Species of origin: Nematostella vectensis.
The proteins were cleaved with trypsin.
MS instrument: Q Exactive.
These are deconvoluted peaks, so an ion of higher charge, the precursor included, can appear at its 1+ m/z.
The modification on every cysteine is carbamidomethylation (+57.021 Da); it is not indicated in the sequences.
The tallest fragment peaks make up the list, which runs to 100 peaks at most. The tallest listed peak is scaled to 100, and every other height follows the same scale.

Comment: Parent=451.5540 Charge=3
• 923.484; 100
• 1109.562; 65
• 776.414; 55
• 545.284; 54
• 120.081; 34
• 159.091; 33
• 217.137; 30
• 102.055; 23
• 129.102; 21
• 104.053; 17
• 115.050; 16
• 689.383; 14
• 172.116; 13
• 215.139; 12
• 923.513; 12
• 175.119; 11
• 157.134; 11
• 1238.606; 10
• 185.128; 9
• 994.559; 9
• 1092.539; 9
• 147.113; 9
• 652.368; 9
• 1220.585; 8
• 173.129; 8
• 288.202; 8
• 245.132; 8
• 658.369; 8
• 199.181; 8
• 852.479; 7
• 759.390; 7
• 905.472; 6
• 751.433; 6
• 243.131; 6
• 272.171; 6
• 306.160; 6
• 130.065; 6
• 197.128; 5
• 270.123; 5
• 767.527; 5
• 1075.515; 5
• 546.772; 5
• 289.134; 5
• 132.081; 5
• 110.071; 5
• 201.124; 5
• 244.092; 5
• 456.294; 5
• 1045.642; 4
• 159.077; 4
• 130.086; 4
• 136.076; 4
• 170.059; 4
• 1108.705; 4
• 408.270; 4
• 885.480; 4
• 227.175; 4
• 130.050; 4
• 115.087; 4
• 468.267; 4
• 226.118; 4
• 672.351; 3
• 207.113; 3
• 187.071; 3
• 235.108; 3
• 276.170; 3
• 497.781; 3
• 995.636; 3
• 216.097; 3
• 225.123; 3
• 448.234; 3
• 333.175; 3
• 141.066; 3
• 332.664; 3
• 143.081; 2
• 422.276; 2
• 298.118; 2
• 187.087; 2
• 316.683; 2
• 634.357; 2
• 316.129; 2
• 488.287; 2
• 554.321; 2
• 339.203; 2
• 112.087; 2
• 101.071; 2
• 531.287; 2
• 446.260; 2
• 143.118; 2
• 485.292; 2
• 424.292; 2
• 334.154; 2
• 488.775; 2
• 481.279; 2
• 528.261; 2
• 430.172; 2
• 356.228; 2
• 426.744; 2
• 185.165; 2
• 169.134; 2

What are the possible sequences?
GGEWFSGFGRPR - almost certain, 99%

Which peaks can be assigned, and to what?
102.055  imm. E
112.087  imm. R-NH3
115.050  b2
120.081  imm. F
159.077  int GE-CO
159.091  imm. W
175.119  y1
187.071  int GE
207.113  int FS-CO
216.097  a3
235.108  int FS
244.092  b3
272.171  y2
298.118  int EW-H2O
306.160  int WF-CO
316.129  int EW
316.683  y5++
334.154  int WF
430.172  b4
468.267  y4-NH3
485.292  y4
546.772  y9-NH3++
672.351  y6-NH3
689.383  y6
759.390  y7-NH3
776.414  y7
905.472  y8-H2O
923.484  y8
1092.539  y9-NH3
1109.562  y9
1220.585  y10-H2O
1238.606  y10

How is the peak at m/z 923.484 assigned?
m/z 923.484 is assigned as y8, that is, the last 8 residues (FSGFGRPR), charge 1+.

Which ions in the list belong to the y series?
y1, y2, y4, y5, y6, y7, y8, y9 and y10.